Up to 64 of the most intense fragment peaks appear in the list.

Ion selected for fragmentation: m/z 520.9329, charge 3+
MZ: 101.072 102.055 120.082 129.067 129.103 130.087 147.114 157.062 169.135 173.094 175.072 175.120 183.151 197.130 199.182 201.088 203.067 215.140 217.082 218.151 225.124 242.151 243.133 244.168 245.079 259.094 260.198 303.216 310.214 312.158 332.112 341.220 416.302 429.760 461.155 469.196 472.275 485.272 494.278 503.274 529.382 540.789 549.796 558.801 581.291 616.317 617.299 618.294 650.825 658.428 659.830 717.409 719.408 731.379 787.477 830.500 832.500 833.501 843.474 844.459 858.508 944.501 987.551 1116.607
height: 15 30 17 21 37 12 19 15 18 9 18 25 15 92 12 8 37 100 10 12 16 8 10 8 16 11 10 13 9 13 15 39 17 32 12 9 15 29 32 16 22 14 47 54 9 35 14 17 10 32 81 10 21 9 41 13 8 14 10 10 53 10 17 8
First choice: EISDEEAEELLKR
P(correct): 0.99
PTMs: none | Elemental formula: C65H109N17O27 | Precursor mass error: +5.8 ppm | Matched intensity: 61% | Cleavages seen: 11 of 12 | From protein: 2-isopropylmalate synthase 2 (DEACI_2848, A0A8S0VXX2) | Residues: 369-381 | Precursor neutral mass: 1559.777 Da | Stretches of unproven order: E1-I2
Peak annotations:
m/z 102.055: a1
m/z 173.094: internal EA-CO
m/z 175.072: internal SD-CO
m/z 175.120: y1
m/z 201.088: internal EA
m/z 203.067: internal SD
m/z 215.140: a2
m/z 217.082: internal DE-CO
m/z 225.124: b2-H2O
m/z 243.133: b2
m/z 245.079: internal DE
m/z 259.094: internal EE
m/z 303.216: y2
m/z 312.158: b3-H2O
m/z 332.112: internal SDE
m/z 416.302: y3
m/z 429.760: y7 2+
m/z 461.155: internal SDEE
m/z 485.272: y8-H2O 2+
m/z 494.278: y8 2+
m/z 529.382: y4
m/z 549.796: y9-H2O 2+
m/z 558.801: y9 2+
m/z 616.317: y10 2+
m/z 650.825: y11-H2O 2+
m/z 658.428: y5
m/z 659.830: y11 2+
m/z 787.477: y6
m/z 858.508: y7
m/z 987.551: y8
m/z 1116.607: y9

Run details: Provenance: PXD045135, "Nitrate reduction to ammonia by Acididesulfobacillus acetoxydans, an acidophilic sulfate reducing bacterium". organism=Acididesulfobacillus acetoxydans. Experimental condition: strain: DSM 29876; material: cells; medium: anoxic basal medium with glycerol and yeast extract; time: mid-exponential phase; treatment: nitrate as electron acceptor (20 mM nitrate). Digested with trypsin. The instrument in this experiment was Orbitrap Exploris 480; ions were fragmented by HCD.